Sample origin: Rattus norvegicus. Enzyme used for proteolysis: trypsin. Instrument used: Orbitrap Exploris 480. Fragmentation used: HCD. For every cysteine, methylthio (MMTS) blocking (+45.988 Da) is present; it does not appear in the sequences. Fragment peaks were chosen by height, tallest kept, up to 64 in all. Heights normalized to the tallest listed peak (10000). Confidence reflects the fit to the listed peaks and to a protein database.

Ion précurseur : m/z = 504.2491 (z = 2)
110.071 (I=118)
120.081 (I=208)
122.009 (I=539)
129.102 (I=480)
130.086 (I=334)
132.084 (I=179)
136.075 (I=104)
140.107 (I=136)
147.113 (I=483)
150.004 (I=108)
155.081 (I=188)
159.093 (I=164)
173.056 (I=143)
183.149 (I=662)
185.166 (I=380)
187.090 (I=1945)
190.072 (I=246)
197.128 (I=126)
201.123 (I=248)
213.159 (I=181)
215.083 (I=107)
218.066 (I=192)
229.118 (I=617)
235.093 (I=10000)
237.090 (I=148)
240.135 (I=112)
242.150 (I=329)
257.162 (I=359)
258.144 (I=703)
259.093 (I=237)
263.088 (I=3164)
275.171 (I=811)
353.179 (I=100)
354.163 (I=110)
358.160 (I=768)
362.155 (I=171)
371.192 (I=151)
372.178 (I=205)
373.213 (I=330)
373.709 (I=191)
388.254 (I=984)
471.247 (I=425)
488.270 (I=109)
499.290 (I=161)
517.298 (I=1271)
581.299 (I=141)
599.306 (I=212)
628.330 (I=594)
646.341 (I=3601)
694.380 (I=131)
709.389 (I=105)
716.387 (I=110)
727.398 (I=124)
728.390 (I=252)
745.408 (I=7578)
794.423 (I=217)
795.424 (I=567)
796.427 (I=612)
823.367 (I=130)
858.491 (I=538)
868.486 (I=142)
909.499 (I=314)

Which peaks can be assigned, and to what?
147.113 y1+ +K; 275.171 y2+ +Q; 388.254 y3+ +L; 517.298 y4+ +E; 646.341 y5+ +E; 745.408 y6+ +V; 373.213 y6++; 858.491 y7+ +L; 263.088 b2+ +CL; 362.155 b3+ +V; 129.102 y1-H2O+; 130.086 y1-NH3+; 257.162 y2-H2O+; 258.144 y2-NH3+; 499.290 y4-H2O+; 628.330 y5-H2O+; 727.398 y6-H2O+; 728.390 y6-NH3+; 122.009 a1+; 235.093 a2+; 185.166 internal-LV-CO; 201.123 internal-VE-CO; 213.159 internal-LV; 229.118 internal-VE; 242.150 internal-LQ; 259.093 internal-EE; 353.179 internal-ELQ-H2O; 354.163 internal-EEL-H2O; 358.160 internal-VEE; 371.192 internal-ELQ; 372.178 internal-EEL; 471.247 internal-LVEE

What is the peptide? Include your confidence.
CLVEELQK
Posterior probability: 99%
Other contenders: none found

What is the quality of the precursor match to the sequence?
The deviation from the calculated m/z of 504.2486 is +0.9 ppm.

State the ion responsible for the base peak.
The ion a2+ accounts for m/z 235.093: the first 2 residues (CL), charge 1+, minus CO.

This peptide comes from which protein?
Cytochrome P450 2C23 (Cyp2c23, P24470), residues 155 to 162 (not unique: other genes encoding it, 1).

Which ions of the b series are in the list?
b2 and b3.